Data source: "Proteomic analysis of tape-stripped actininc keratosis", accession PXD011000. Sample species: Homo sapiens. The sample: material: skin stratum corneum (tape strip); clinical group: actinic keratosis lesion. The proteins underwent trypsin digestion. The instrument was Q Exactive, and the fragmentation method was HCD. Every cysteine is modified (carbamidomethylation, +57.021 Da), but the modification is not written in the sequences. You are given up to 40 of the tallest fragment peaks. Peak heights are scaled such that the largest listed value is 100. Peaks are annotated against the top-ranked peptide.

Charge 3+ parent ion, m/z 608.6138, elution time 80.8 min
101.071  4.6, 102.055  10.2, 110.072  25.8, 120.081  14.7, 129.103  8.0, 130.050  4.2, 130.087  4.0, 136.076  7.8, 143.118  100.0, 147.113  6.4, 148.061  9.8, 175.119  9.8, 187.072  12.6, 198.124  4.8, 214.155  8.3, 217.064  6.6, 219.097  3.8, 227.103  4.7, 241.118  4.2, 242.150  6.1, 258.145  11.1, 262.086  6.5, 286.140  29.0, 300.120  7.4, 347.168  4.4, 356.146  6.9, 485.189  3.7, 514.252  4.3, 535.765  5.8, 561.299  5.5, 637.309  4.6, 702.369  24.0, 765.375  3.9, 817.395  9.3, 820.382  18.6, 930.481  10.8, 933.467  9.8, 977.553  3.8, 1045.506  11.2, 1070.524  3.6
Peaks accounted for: 175.12 = y1 +R, 347.17 = y3 +GD, 561.30 = y5 +TL, 820.38 = y8 +GSD, 933.47 = y9 +L, 1070.52 = y10 +H, 535.77 = y10 2+, 262.09 = b2 +M(ox)N, 258.15 = internal LGS, 286.14 = internal LGD, 102.06 = immonium E, 110.07 = immonium H, 136.08 = immonium Y
ID: M(ox)NEYTVHLGSDTLGDR
Chance of being right: 90%
Mods: oxidation on M1
Chemical formula: C75H118N22O29S
Error: +2.2 ppm
Neutral mass: 1822.820 Da